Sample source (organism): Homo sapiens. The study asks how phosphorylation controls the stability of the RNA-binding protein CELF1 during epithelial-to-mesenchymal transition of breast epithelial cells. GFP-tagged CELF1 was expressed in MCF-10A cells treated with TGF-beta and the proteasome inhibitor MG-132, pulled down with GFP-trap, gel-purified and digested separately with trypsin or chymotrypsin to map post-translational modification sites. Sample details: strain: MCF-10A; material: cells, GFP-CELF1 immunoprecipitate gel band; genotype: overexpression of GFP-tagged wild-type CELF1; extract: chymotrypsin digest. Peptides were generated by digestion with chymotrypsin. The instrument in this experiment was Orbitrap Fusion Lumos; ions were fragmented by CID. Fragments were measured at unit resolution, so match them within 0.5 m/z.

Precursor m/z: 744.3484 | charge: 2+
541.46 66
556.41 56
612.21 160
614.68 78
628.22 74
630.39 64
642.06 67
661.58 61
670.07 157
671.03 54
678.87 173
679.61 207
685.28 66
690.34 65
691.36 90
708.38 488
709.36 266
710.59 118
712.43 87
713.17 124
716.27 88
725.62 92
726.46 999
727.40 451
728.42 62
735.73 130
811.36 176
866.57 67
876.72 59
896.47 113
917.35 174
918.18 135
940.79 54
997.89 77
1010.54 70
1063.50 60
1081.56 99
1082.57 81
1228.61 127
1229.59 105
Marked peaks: {"b7": 726.46, "b7-18": 708.38, "b7 isotope": 727.40, "b7-18 isotope": 709.36, "b13(2+)": 678.87, "p-18(2+)": 735.73, "b12": 1228.61, "b9": 896.47, "b12 isotope": 1229.59, "b11": 1081.56, "b11 isotope": 1082.57, "b10": 1010.54}
Call: SSLHPM[Oxidation]GGLNAM[Oxidation]QL
P(correct): 99%
Alternatives: n/a
PTMs: oxidation on M6 and oxidation on M12 | Molecular formula: C61H102N18O21S2 | Monoisotopic mass: 1486.6908 Da | Error: -5.8 ppm | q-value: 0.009 | Protein: CUGBP Elav-like family member 1 (CELF1, Q92879) | Residues: 248-261 | Taxon: Homo sapiens | Order not shown by the fragments: S1-G7, G8-L9